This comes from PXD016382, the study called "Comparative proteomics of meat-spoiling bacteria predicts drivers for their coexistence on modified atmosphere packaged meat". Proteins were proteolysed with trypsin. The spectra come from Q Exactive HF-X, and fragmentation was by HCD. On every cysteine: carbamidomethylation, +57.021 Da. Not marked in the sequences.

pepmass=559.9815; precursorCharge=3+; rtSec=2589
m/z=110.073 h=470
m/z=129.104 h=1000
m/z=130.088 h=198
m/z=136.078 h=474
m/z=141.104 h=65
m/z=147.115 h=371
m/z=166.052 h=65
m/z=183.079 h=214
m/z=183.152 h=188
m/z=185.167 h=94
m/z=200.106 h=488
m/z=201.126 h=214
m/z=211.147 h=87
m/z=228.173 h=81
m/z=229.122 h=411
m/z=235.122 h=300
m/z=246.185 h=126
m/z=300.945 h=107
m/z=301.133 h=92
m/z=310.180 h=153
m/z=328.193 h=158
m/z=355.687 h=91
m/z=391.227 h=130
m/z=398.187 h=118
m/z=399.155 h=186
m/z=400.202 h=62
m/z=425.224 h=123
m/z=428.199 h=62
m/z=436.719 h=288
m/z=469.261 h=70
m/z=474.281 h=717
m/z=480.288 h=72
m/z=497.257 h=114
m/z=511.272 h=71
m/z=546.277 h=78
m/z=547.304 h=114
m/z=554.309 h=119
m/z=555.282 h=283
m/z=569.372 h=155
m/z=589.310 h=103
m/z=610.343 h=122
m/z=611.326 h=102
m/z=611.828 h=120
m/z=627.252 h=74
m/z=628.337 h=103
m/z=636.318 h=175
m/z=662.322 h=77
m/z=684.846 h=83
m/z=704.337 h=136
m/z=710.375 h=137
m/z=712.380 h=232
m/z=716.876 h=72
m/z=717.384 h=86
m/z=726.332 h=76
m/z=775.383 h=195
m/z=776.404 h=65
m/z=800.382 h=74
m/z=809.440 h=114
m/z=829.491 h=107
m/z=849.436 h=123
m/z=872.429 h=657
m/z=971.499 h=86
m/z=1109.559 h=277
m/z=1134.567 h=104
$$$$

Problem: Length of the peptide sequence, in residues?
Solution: 14 residues in total.

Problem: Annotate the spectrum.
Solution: 129.104 (y1-H2O) | 136.078 (imm Y) | 110.073 (imm H) | 147.115 (y1) | 555.282 (y9^2) | 1109.559 (y9) | 712.380 (y6) | 130.088 (y1-NH3) | 328.193 (int. VEV) | 569.372 (b5) | 310.180 (y2) | 425.224 (y7^2) | 849.436 (y7) | 611.828 (y10^2) | 554.309 (precursor-NH3^3) | 398.187 (int. PYH) | 829.491 (b7) | 628.337 (b11^2) | 611.326 (y5) | 211.147 (b2-NH3) | 717.384 (y12-H2O^2 iso1) | 228.173 (b2) | 546.277 (y9-H2O^2) | 480.288 (y4) | 716.876 (y12-H2O^2) | 511.272 (int. LPYH)

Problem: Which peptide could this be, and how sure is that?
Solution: KVEVLPYHTMGLYK (99%)
Apparently also in the isolation window: AQLPHYVPADDPMVK [z=3] - 200.106 (b2) | 246.185 (y2) | 474.281 (y4) | 547.304 (b5) | 589.310 (y5) | 704.337 (y6) | 710.375 (b6) | 809.440 (b7) | 872.429 (y8) | 971.499 (y9) | 1134.567 (y10)